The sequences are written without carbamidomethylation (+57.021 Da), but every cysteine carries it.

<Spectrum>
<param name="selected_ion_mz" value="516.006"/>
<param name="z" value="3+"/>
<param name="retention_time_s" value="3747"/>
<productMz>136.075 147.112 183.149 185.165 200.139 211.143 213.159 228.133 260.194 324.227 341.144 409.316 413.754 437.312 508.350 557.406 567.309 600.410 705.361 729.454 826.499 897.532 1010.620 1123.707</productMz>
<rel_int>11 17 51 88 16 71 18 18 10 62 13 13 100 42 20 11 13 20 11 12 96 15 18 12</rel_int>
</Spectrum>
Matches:
#1 LVPLLLAPENLILK, 99%
Elemental formula: C75H132N16O18 | Calculated monoisotopic mass: 1544.9906 Da | Backbone bonds with an ion: 9 of 13 | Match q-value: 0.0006 | Protein match: GB1/RHD3-type G domain-containing protein (NEZAVI_LOCUS4871, A0A9P0H4D0) | Protein positions: 305-318 | Species: Nezara viridula | Precursor neutral mass: 1544.996 Da
Fragment ions:
y1 147.112
internal-PL-CO 183.149
a2 185.165
internal-NL-CO 200.139
internal-PL 211.143
b2 213.159
internal-NL 228.133
y2 260.194
internal-PLL 324.227
internal-PEN 341.144
y7^2 413.754
internal-PLLL 437.312
internal-PLLLA 508.350
internal-PENLI 567.309
y5 600.410
y6 729.454
y7 826.499
y8 897.532
y9 1010.620
y10 1123.707

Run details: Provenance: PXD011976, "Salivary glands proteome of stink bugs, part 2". Organism of origin: Nezara viridula. Conditions of this sample: material: salivary glands; sex and stage: mature female; extract: soluble protein extract, trypsin digest. Digested with trypsin. The mass spectrometer was Q Exactive Plus.